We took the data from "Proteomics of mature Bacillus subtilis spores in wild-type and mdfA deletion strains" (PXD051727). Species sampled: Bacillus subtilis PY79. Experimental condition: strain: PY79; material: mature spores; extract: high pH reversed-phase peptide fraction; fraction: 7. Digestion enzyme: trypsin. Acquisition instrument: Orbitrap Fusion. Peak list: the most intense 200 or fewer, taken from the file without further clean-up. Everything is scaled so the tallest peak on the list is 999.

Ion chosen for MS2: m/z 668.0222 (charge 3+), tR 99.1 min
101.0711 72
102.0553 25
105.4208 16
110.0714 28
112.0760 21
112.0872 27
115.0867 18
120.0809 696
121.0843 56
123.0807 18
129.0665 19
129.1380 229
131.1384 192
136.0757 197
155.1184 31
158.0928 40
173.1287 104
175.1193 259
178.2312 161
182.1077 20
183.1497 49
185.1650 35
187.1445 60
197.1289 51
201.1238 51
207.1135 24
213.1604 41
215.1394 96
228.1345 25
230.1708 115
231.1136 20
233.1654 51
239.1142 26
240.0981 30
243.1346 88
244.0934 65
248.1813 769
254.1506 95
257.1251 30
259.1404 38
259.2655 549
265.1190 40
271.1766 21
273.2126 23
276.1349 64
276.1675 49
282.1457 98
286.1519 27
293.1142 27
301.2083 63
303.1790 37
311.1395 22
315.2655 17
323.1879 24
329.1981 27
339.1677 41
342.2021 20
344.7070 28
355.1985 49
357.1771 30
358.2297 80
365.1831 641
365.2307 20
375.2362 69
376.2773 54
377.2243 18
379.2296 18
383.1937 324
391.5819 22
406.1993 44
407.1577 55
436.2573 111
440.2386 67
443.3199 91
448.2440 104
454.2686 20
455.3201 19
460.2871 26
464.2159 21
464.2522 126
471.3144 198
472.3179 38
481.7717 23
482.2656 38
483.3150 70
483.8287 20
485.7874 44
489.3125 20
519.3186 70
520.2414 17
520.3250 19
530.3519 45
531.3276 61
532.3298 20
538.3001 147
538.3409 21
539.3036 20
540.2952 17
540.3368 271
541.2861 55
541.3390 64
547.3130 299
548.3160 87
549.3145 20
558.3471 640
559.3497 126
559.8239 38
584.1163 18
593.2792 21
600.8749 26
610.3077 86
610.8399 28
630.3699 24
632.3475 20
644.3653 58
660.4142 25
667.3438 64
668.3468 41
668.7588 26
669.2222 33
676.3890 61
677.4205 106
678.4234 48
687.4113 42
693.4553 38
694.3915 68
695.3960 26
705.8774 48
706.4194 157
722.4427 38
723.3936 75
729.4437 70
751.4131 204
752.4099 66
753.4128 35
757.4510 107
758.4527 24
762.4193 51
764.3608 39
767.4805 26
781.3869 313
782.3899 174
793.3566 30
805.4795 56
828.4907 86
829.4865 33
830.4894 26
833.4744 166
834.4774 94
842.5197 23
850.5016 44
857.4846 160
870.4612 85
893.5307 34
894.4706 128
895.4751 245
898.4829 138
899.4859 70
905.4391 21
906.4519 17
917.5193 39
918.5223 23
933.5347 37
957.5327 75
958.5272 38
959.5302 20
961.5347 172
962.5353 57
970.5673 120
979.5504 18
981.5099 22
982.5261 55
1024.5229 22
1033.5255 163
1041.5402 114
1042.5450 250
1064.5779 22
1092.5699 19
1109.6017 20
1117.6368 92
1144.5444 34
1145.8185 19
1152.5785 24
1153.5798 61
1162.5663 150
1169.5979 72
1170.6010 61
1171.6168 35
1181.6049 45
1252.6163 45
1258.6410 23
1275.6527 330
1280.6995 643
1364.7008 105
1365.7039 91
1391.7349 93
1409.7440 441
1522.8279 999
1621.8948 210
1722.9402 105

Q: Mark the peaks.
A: 101.0711 imm Q, 102.0553 imm E, 112.0872 imm R-NH3, 120.0809 imm F, 121.0843 imm F M+1, 129.1380 reporter, 131.1384 reporter, 136.0757 imm Y, 158.0928 y1-NH3, 175.1193 y1, 230.1708 tag ion, 259.1404 y2-NH3, 273.2126 a1, 276.1675 y2, 301.2083 b1, 339.1677 int(INE-H2O), 357.1771 int(INE), 358.2297 b2, 375.2362 y3, 407.1577 int(NEY), 443.3199 a3, 471.3144 b3, 472.3179 b3 M+1, 520.2414 int(INEY), 530.3519 a4, 538.3001 y4, 539.3036 y4 M+1, 540.3368 b4-H2O, 541.3390 b4-H2O M+1, 558.3471 b4, 559.3497 b4 M+1, 687.4113 b5-H2O, 764.3608 y6-NH3, 781.3869 y6, 782.3899 y6 M+1, 805.4795 a6, 833.4744 b6, 834.4774 b6 M+1, 894.4706 y7, 933.5347 a7, 961.5347 b7, 962.5353 b7 M+1, 1041.5402 y8, 1152.5785 y9-NH3, 1169.5979 y9, 1170.6010 y9 M+1

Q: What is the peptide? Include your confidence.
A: (tmt)-AGLSFQQFINEYVTR
P(correct): 99%
Also possible: none